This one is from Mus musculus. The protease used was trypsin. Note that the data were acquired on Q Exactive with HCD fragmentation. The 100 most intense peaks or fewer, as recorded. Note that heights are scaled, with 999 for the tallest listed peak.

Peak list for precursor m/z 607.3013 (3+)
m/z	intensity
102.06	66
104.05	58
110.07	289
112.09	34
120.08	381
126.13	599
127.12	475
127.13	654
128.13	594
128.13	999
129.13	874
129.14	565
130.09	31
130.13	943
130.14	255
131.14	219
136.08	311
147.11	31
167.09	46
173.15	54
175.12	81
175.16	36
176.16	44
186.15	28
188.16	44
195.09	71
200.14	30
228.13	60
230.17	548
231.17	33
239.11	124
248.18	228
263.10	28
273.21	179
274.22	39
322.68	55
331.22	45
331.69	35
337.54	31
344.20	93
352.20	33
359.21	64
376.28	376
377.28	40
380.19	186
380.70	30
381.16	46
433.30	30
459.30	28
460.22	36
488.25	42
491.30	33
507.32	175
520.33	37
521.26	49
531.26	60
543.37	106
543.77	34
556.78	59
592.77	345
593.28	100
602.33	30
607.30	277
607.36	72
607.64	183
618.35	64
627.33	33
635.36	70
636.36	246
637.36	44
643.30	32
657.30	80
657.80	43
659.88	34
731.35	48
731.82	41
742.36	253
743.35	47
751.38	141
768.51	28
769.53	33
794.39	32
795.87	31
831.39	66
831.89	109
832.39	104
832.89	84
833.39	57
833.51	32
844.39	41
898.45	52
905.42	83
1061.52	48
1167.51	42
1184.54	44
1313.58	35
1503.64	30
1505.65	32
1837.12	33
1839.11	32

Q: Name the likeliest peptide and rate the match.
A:
1. (tmt)-EERDYFDEMK(tmt), firm

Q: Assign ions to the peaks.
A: immonium E = 102.06 | immonium M = 104.05 | immonium R-NH3 = 112.09 | immonium F = 120.08 | reporter = 126.13 | reporter = 127.12 | reporter = 127.13 | reporter = 128.13 | reporter = 128.13 | reporter = 129.13 | reporter = 129.14 | reporter = 130.13 | reporter = 130.14 | reporter = 131.14 | immonium Y = 136.08 | intact tag = 230.17 | intact tag 13C = 231.17 | int(FD) = 263.10 | b3²⁺ = 322.68 | a1 = 331.22 | b1 = 359.21 | y1 = 376.28 | y1 13C = 377.28 | b4²⁺ = 380.19 | b4²⁺ 13C = 380.70 | b2 = 488.25 | y2 = 507.32 | y6²⁺ = 531.26 | b7²⁺ = 592.77 | b7²⁺ 13C = 593.28 | precursor³⁺ = 607.30 | precursor³⁺ 13C = 607.64 | y3-H2O = 618.35 | b3-NH3 = 627.33 | y3 = 636.36 | y3 13C = 637.36 | b8²⁺ = 657.30 | b8²⁺ 13C = 657.80 | y9²⁺ = 731.35 | b4-NH3 = 742.36 | b4-NH3 13C = 743.35 | y4 = 751.38 | y5 = 898.45 | b5-NH3 = 905.42 | y6 = 1061.52 | b7-NH3 = 1167.51 | b7 = 1184.54 | b8 = 1313.58